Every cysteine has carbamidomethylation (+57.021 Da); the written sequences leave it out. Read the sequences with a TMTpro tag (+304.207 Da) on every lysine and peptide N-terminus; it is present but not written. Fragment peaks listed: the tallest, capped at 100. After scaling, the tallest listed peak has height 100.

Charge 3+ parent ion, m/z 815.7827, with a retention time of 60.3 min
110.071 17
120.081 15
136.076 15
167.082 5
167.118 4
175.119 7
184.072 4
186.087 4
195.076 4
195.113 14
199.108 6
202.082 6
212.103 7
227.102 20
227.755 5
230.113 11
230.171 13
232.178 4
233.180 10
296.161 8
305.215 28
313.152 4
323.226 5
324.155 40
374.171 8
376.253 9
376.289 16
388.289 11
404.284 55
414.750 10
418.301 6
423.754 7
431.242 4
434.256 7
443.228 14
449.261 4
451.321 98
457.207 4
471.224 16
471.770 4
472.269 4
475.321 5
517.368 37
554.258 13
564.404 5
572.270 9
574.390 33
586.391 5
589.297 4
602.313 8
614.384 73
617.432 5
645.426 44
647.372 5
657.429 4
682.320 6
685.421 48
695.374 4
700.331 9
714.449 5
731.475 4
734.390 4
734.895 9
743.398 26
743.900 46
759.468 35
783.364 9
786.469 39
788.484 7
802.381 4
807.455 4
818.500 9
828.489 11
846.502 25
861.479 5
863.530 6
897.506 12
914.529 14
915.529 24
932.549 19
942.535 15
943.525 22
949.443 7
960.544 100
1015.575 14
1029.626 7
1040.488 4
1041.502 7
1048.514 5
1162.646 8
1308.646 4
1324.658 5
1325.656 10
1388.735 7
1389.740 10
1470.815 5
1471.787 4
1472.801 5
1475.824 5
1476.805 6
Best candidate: VLGANSNPPEFTQTAYK (0.99)
PTMs: only the fixed ones; Chemical formula: C98[13C]14H175N23[15N]4O33; Monoisotopic mass: 2444.3197 Da; Precursor mass error: +2.7 ppm; Cleavages seen: 15 of 16; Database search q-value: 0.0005; Neutral mass: 2444.326 Da; Residues whose order the peaks leave open: P9-E10
Fragment matches: b7 (960.544), y1 (451.321), y2 (614.384), b1 (404.284), y3 (685.421), y10^2 iso1 (743.900), b4 (645.426), PPE internal (324.155), y4 (786.469), b2 (517.368), b5 (759.468), b3 (574.390), tag ion (305.215), y10^2 (743.398), b6 (846.502), b7-17 (943.525), PE internal (227.102), a7 (932.549), a1 (376.289), PPEF internal (471.224), immonium Y (136.076), immonium F (120.081), b7-18 (942.535), y5 (914.529), PP internal (195.113), y6 (1015.575), y5-17 (897.506), b6-18 (828.489), TQ internal (230.113), y9 iso1 (1389.740), PPEFT internal (572.270), PPEFTQ internal (700.331), y7 (1162.646), PEF internal (374.171), NP internal (212.103), y9 (1388.735), PE-28 internal (199.108), NS internal (202.082), a4 (617.432), y10-18^2 (734.390), a5 (731.475), NS-18 internal (184.072), AN internal (186.087), PP-28 internal (167.118)

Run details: Biological source: Homo sapiens. Experimental condition: material: cells. Protease: trypsin. Ion dissociation was performed by HCD.